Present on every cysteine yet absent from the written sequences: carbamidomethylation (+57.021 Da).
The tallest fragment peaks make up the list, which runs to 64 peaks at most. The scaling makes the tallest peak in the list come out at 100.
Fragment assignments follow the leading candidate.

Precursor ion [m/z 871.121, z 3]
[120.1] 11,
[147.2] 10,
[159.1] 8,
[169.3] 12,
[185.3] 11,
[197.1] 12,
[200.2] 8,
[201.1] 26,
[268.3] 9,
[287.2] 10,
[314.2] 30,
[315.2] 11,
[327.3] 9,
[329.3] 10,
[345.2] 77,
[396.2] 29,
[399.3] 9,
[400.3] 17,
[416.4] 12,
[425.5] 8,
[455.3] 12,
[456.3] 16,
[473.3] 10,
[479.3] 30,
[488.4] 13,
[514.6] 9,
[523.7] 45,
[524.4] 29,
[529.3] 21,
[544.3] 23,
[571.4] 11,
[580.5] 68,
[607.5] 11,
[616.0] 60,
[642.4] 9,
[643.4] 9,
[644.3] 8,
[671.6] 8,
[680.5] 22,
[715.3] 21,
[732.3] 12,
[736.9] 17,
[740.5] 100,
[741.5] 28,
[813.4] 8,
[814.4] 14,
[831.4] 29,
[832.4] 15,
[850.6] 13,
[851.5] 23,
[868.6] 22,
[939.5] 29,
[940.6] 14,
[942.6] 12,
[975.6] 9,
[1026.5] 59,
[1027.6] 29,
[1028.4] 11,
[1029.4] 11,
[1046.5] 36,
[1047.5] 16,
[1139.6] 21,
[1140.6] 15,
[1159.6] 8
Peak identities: 147.2: y1 | 159.1: imm(W) | 287.2: a2 | 345.2: y3 | 455.3: y4-H2O | 456.3: y4-NH3 | 473.3: y4 | 523.7: b9++ | 544.3: y5 | 580.5: b10++ | 616.0: b11++ | 643.4: y6 | 671.6: b12-H2O++ | 680.5: b12++ | 715.3: b5-NH3 | 732.3: b5 | 736.9: b13++ | 740.5: y7 | 741.5: y7 M+1 | 813.4: b6-H2O | 814.4: b6-NH3 | 831.4: b6 | 832.4: b6 M+1 | 851.5: y8-NH3 | 868.6: y8 | 939.5: y9 | 1026.5: y10 | 1027.6: y10 M+1 | 1046.5: b9 | 1047.5: b9 M+1 | 1139.6: y11 | 1140.6: y11 M+1 | 1159.6: b10
Top hit: QWW[Dioxidation]QAVSGALAELLSAQPVAQPTK [0.50] / QW[Dioxidation]WQAVSGALAELLSAQPVAQPTK [0.40]
Localization is not certain.

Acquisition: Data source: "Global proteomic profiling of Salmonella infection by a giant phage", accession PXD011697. Experimental condition: organism: Salmonella enterica serovar Typhimurium; material: cells; medium: M9CA medium with glucose. Proteins were proteolysed with trypsin. Spectra were acquired on Orbitrap Fusion Lumos. Fragment masses are of low resolution, good to about 0.5 m/z.